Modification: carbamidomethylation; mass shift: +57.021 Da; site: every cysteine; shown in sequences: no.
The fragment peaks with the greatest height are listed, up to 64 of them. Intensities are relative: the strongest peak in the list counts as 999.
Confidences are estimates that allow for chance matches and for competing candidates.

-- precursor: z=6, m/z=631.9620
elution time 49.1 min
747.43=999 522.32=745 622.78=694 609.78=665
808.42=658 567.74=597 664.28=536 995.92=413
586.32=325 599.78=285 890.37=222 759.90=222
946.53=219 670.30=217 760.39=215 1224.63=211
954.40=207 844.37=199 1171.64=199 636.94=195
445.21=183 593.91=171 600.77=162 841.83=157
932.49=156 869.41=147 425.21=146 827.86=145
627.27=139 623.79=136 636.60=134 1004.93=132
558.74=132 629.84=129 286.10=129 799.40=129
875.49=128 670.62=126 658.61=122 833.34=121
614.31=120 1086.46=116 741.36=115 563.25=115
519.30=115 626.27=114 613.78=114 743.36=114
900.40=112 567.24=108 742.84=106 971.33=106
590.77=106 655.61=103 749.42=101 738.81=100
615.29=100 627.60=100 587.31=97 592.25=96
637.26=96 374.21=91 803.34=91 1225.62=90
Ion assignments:
286.10,b3-H2O
374.21,y6^2
425.21,internal-PQAQ
445.21,internal-PPYS
522.32,y4
586.32,y10^2
593.91,b16^3
629.84,y11^2
636.60,b17^3
636.94,b17^3 iso1
747.43,y6
759.90,y13^2
808.42,y14^2
833.34,b15^2
875.49,y7
890.37,b16^2
900.40,b8
946.53,y8
954.40,b17^2
995.92,b18-H2O^2
1004.93,b18^2
1086.46,b19^2
1171.64,y10
Peptide: SSEPVREDSSGMHHENQTYPPYSPQAQPQPIHR 90%
Mods: none | Formula: C161H240N50O55S | Theoretical neutral mass: 3785.7241 Da | Intensity explained: 45% | Cleavages seen: 13 of 32 | Source protein: Tight junction protein 1 (TJP1, Q07157) | Location: 877-909 | Order not fixed by the main ion series: S1-D8, S9-E15, P21-Y22, P24-Q25, P28-Q29, P30-R33

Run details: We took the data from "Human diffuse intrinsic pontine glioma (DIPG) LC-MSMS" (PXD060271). The sample is from Homo sapiens. Sample conditions: material: cells; extract: anti-Flag immunoprecipitation. Digest: trypsin. MS instrument: Q Exactive HF | fragmentation: HCD.